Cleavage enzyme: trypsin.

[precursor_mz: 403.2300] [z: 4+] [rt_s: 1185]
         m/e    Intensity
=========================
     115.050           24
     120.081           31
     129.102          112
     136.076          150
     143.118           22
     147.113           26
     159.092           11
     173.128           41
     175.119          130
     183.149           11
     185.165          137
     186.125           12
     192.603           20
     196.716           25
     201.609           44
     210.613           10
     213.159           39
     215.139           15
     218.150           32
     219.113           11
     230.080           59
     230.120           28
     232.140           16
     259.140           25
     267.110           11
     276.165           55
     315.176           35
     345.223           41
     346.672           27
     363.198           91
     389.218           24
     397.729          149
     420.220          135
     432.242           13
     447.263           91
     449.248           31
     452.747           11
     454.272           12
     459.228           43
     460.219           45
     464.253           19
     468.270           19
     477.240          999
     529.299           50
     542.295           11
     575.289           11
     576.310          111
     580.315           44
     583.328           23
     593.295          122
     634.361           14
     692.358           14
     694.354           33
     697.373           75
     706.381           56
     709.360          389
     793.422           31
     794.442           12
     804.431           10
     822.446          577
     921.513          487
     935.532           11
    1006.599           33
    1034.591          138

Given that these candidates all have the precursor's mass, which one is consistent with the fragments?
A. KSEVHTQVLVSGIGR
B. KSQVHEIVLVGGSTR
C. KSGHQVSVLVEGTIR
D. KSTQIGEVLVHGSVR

Choice B, KSQVHEIVLVGGSTR.

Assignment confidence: very strong
Peak annotations: 175.119 = y(1) +R | 276.165 = y(2) +T | 363.198 = y(3) +S | 420.220 = y(4) +G | 210.613 = y(4)^2 | 477.240 = y(5) +G | 576.310 = y(6) +V | 580.315 = b(5) | 709.360 = b(6) +E | 822.446 = b(7) +I | 921.513 = b(8) +V | 1034.591 = b(9) +L | 259.140 = y(2)-NH3 | 201.609 = y(4)-H2O^2 | 459.228 = y(5)-H2O | 460.219 = y(5)-NH3 | 230.120 = y(5)-H2O^2 | 346.672 = b(6)-NH3^2 | 804.431 = b(7)-H2O | 452.747 = b(8)-NH3^2 | 1006.599 = a(9) | 115.050 = int. GG | 185.165 = int. IV-CO | 213.159 = int. IV | 267.110 = int. HE